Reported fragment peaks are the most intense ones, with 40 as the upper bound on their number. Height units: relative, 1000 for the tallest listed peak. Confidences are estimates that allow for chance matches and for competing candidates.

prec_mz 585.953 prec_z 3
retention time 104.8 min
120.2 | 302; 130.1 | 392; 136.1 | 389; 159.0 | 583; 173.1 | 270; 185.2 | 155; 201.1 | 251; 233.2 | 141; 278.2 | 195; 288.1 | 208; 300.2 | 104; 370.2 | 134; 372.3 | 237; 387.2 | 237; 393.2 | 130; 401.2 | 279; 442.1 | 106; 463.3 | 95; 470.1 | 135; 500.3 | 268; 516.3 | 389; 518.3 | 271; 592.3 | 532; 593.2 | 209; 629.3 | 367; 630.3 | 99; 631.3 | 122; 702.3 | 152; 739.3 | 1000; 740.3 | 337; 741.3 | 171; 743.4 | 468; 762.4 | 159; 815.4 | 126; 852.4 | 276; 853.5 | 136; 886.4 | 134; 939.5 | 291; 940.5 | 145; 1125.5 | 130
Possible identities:
* ISAEVMWSLFAQDMK [99%]
PTMs: none
Cleavages seen: 10 of 14
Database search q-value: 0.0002
From protein: Protein unc-13 homolog A (Unc13a, Q4KUS2)
Residues: 1091-1105
Organism: Mus musculus
Order not shown by the fragments: I1-S2, A3-E4, A11-Q12, M14-K15
Annotation: {"y2 +MK": 278.2, "y3 +D": 393.2, "y5 +AQ": 592.3, "y6 +F": 739.3, "y6^2": 370.2, "y7 +L": 852.4, "y8 +S": 939.5, "y8^2": 470.1, "y9 +W": 1125.5, "b2 +IS": 201.1, "b4 +AE": 401.2, "b5 +V": 500.3, "b6 +M": 631.3, "y1-NH3": 130.1, "b8-H2O": 886.4, "a2": 173.1, "immonium F": 120.2, "immonium W": 159.0, "y5 iso1": 593.2, "y6 iso1": 740.3, "y7 iso1": 853.5, "y8 iso1": 940.5}

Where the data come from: Sample source (organism): Mus musculus. Sample conditions: strain: Swiss; material: brain synaptic membrane fraction; time: postnatal day 15. Cleaved with trypsin. MS instrument: Orbitrap Fusion | fragmentation: HCD. The fragment scans are low resolution (about ±0.5 m/z).